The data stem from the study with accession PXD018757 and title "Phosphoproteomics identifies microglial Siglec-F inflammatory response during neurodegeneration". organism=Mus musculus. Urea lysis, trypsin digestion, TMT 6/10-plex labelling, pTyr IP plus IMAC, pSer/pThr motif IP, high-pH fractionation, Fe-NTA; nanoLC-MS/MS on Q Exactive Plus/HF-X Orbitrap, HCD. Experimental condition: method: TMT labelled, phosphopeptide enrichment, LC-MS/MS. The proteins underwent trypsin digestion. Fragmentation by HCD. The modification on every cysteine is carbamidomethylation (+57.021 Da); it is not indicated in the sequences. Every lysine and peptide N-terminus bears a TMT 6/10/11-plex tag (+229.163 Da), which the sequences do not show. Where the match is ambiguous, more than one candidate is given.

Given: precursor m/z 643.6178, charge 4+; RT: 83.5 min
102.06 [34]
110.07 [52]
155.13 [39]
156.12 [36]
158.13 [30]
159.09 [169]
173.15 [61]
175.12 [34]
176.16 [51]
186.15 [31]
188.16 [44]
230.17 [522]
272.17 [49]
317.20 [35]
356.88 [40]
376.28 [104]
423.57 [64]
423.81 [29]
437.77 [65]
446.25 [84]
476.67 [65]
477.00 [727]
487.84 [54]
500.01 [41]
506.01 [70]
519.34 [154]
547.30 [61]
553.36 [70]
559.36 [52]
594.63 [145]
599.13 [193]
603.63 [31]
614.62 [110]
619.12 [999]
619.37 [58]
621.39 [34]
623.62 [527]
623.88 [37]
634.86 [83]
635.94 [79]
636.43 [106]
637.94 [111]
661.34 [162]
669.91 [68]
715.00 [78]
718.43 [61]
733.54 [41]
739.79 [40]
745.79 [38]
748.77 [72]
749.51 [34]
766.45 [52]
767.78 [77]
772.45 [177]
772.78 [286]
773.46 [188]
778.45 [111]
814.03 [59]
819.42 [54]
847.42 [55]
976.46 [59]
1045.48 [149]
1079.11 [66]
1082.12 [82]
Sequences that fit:
1. SETNWES(+79.97)PKQIKK, firm, 99%
Mods: phosphorylation on S7
Elemental formula: C101[13C]16H192N23[15N]4O34P
Theoretical neutral mass: 2570.4281 Da
Precursor error: +5.4 ppm
Intensity explained: 48%
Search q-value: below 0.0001
Organism: Mus musculus
Measured neutral mass: 2570.442 Da
Order not fixed by the main ion series: P8-K9
Fragment assignments: Imm-E = 102.06, Imm-W = 159.09, cleaved tag = 230.17, b1 = 317.20, y1 = 376.28, y3²⁺ = 423.81, b2 = 446.25, y6³⁺ = 477.00, y4²⁺ = 487.84, b3 = 547.30, precursor-H3PO4⁴⁺ = 619.12, precursor-H3PO4⁴⁺ 13C = 619.37, b4 = 661.34, y6²⁺ = 715.00, y2 = 733.54, y7-H3PO4²⁺ = 749.51, y8-H3PO4²⁺ = 814.03, a5 = 819.42, b5 = 847.42, b6 = 976.46, b7-H3PO4 = 1045.48